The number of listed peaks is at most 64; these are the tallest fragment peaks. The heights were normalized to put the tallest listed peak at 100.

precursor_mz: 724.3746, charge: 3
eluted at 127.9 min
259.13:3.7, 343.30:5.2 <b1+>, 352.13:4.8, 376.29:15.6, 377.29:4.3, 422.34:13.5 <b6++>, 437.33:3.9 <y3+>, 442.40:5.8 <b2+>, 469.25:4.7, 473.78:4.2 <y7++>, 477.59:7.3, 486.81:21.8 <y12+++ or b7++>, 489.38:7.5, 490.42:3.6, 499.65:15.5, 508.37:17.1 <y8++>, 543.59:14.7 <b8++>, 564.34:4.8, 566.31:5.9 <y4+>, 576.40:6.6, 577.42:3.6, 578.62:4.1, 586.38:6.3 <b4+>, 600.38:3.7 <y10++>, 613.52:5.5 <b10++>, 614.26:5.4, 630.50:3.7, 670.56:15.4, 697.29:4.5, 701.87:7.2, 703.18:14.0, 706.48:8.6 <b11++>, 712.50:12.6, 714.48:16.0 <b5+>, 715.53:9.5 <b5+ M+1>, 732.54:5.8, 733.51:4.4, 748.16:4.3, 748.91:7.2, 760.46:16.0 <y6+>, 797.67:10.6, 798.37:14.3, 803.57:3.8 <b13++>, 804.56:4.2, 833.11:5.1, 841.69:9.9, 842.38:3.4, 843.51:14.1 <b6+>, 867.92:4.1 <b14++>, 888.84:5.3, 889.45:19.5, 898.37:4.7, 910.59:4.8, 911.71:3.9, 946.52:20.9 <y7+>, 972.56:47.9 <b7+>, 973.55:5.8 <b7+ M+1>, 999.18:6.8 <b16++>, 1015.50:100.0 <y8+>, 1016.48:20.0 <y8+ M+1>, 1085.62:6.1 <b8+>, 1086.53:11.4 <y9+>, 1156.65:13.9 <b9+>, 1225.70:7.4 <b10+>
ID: (+229.16)-LVGSQEELAS(-18.01)WGHEYVR
Match confidence: 90%
Cleavages seen: 13 of 16; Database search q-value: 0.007; Species: Homo sapiens; Stretches of unproven order: G3-S4, G12-H13, Y15-V16

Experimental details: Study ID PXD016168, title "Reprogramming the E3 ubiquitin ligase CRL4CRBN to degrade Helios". The sample comes from Homo sapiens. Sample details: run type: fraction series; strain: Jurkat; material: cells; health: T-cell acute lymphoblastic leukemia cell line; time: 4 hours; tmt channels: vehicle (DMSO) x3, ALV1 1 µM, ALV2 1 µM; fraction: 7. The proteins had been digested by trypsin. Spectra were recorded on Orbitrap Fusion Lumos using CID fragmentation. Expect fragment mass errors of up to 0.5 m/z.